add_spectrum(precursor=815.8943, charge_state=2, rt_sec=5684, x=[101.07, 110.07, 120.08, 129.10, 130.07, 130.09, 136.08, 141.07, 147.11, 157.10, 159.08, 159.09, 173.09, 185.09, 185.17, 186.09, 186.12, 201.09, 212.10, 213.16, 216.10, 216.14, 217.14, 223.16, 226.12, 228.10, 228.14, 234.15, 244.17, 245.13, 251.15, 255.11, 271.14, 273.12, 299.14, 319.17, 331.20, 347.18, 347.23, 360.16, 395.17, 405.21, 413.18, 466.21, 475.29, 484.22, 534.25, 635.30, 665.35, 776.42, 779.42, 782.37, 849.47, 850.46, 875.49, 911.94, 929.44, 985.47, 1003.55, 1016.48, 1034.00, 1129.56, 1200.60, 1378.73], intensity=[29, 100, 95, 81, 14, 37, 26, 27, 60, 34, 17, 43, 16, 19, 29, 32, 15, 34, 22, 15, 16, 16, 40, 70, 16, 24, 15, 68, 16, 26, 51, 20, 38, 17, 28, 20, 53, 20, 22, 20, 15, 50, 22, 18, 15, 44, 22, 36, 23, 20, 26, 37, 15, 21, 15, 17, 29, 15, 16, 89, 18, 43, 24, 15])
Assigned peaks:
y1: 147.11
y2: 234.15
y4: 405.21
y5: 534.25
y6: 635.30
y7: 782.37
y8: 929.44
y9: 1016.48
y10: 1129.56
y11: 1200.60
b3: 186.09
b4: 273.12
y1-H2O: 129.10
y1-NH3: 130.09
y2-H2O: 216.14
b4-H2O: 255.11
b6-H2O: 413.18
b7-H2O: 484.22
int. GAS: 216.10
immonium F: 120.08
Proposed peptides:
#1 GGASGTAISFFTEGNSK - 99%
Chemical formula: C70H107N19O26
Calculated monoisotopic mass: 1629.7635 Da
Precursor error: +6.5 ppm
Bonds covered: 12 of 16
Protein's organism: Candida albicans
Order taken from the database: G1-A3, G5-T6, G14-N15

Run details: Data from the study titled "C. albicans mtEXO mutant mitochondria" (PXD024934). The origin of the sample is Candida albicans. Isolated mitochondria; filter-aided sample preparation with trypsin digestion on 30 kDa spin filters; LC-MS/MS on an LTQ Orbitrap Elite. The sample: material: isolated mitochondria; extract: FASP trypsin digest. Digest: trypsin. Precursors were fragmented using HCD; instrument: LTQ Orbitrap Elite.